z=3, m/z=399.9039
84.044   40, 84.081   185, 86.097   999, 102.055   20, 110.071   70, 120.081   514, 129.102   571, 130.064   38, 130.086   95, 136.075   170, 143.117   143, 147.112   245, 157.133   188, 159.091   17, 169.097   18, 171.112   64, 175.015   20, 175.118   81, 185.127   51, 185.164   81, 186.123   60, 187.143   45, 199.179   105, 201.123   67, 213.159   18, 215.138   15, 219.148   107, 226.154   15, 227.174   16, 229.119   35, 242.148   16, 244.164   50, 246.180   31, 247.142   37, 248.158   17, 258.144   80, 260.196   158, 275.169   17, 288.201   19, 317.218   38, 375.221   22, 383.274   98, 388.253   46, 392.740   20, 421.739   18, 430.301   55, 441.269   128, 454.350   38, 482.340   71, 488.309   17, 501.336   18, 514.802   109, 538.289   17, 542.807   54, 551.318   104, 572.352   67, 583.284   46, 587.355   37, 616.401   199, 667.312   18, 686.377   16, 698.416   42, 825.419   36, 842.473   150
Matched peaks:
86.097: imm L/I
129.102: y1-18
147.112: y1
84.081: imm K-17
260.196: y2
842.473: y7
143.117: a2
130.086: y1-17
171.112: b2
542.807: y10^2
583.284: internal-PAWLD
375.221: y3
421.739: y7^2
159.091: imm W
488.309: y4
Suggested sequence: IGGKPAWLDLK, 0.99
Mods: none; Formula: C57H92N14O14; Monoisotopic mass: 1196.6917 Da; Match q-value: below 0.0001; Species: Nasonia vitripennis; Observed mass: 1196.690 Da; Order not shown by the fragments: G3-K4, P5-W7

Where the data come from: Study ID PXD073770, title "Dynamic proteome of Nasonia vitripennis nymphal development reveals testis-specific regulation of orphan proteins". Sample source (organism): Nasonia vitripennis. The peptides come from proteins digested with trypsin. The instrument used was Q Exactive HF.